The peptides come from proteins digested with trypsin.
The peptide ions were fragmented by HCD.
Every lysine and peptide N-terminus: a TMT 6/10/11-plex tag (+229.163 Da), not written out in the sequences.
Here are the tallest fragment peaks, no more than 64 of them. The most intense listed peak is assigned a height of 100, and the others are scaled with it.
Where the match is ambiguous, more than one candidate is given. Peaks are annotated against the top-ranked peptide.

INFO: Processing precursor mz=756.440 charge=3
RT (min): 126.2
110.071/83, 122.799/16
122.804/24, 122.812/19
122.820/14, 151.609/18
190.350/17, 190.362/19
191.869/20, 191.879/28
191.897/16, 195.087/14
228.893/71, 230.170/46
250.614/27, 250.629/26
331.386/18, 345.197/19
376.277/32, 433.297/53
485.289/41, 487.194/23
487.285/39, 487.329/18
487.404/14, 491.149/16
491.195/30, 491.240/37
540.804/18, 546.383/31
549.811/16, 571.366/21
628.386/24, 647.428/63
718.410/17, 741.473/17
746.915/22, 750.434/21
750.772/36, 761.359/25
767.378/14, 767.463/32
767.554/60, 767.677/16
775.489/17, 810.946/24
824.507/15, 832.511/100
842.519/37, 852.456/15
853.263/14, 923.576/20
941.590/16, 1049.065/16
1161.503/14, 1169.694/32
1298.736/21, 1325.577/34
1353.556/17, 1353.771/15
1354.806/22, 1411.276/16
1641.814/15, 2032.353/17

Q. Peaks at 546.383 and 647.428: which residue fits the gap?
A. The residue mass of threonine (T) is 101.048, which matches the gap of 101.045.

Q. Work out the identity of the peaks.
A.
imm. H	110.071
int HG	195.087
whole tag	230.170
b1	345.197
y1	376.277
y2	433.297
y7²⁺	485.289
y8-H2O²⁺	540.804
y3	546.383
y8²⁺	549.811
b3	571.366
b4	628.386
y4	647.428
b11²⁺	718.410
b5	741.473
b12²⁺	746.915
parent-H2O³⁺	750.434
parent-H2O³⁺ iso1	750.772
y5	775.489
b13²⁺	810.946
b6-H2O	824.507
y6	832.511
b6	842.519
b14-H2O²⁺	852.456
b7-H2O	923.576
b7	941.590
b9	1169.694
b10	1298.736

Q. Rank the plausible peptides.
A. DIIGLTVIDEHGQTLGK (confidence 99%)

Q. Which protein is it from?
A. Ribosome maturation factor RimM (rimM, A0A0J6V3V9), residues 101 to 117.